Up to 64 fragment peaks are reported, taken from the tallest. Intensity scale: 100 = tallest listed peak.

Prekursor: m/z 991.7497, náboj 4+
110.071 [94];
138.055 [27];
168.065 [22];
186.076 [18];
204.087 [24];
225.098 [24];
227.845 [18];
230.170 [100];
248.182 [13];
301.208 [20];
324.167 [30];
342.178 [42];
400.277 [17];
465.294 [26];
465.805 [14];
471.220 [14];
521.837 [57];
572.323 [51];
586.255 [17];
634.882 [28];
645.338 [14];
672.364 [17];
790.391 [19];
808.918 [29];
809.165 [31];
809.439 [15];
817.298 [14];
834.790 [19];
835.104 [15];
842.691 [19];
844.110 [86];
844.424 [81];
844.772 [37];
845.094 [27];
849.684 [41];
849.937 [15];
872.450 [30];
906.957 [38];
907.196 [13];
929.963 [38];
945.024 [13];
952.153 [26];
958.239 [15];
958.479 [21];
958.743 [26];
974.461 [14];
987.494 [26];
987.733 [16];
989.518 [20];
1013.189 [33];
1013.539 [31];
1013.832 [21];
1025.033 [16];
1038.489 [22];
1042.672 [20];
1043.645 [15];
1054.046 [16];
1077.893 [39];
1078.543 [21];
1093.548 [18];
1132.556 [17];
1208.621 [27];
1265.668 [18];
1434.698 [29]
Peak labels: 342.18 = y3; 471.22 = y4; 1434.70 = y13; 945.02 = y15²⁺; 1025.03 = y16²⁺; 301.21 = b1; 400.28 = b2; 572.32 = b4; 465.29 = b5²⁺; 1042.67 = b6; 521.84 = b6²⁺; 634.88 = b8²⁺; 872.45 = b12²⁺; 929.96 = b13²⁺; 958.48 = b14²⁺; 1038.49 = b15²⁺; 1265.67 = b17²⁺; 844.11 = b17³⁺; 989.52 = b21³⁺; 1013.19 = b22³⁺; 1077.89 = b24³⁺; 324.17 = y3-H2O; 1093.55 = y10-H2O; 987.49 = prec-NH3⁴⁺; 225.10 = internal HS; 645.34 = internal PPEIAH; 110.07 = immonium H; 230.17 = tag ion
Possible identities:
* (+229.16)-AVGDK(+229.16)LPEC(+57.02)EADDGC(+57.02)PK(+229.16)PPEIAHGYVEHSV	confident
Modified residues: a TMT 6/10/11-plex tag on the N-terminus, a TMT 6/10/11-plex tag on K5, carbamidomethylation on C9, carbamidomethylation on C15 and a TMT 6/10/11-plex tag on K17; Molecular formula: C164[13C]12H274N41[15N]3O55S2; Calculated mass: 3962.9751 Da; Precursor mass error: -1.4 ppm; Bond coverage: 16 of 29; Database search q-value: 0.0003; From protein: Haptoglobin (HP, P00738); Location: 78-107; Termini: one end was not made by the enzyme

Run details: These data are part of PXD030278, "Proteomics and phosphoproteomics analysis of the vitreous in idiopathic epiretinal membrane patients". Sampled organism(s): Homo sapiens. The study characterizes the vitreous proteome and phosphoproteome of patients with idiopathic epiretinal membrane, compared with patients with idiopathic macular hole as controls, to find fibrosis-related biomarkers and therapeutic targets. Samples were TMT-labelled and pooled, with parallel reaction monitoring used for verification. The sample: material: vitreous humor. Cleaved with trypsin. Acquired on Orbitrap Exploris 480 with HCD.